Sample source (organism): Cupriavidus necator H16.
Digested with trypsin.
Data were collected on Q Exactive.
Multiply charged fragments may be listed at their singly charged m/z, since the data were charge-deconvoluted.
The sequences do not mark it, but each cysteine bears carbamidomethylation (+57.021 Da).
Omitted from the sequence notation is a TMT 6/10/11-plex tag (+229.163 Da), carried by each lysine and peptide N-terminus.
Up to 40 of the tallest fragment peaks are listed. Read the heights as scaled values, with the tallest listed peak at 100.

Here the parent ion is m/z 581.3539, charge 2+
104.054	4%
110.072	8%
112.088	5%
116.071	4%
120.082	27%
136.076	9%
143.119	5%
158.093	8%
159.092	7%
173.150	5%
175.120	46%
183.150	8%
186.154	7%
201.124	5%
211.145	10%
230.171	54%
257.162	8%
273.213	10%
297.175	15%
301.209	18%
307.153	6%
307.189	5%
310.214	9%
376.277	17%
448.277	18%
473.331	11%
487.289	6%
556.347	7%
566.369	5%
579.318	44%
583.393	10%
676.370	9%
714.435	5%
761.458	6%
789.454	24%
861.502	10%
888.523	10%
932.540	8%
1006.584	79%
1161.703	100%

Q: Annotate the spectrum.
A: parent (1161.703) | intact tag (230.171) | y1 (175.120) | b3 (579.318) | imm. F (120.082) | b5 (789.454) | b2 (448.277) | b1 (301.209) | a1 (273.213) | y7 (861.502) | b6 (888.523) | y5 (583.393) | internal PIV (310.214) | b4 (676.370) | y1-NH3 (158.093) | y2-NH3 (257.162) | a5 (761.458) | y6 (714.435) | imm. R-NH3 (112.088) | y5-NH3 (566.369) | imm. M (104.054)

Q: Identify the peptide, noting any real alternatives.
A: AFMPIVVR
Reliability: confident
Alternative assignments: none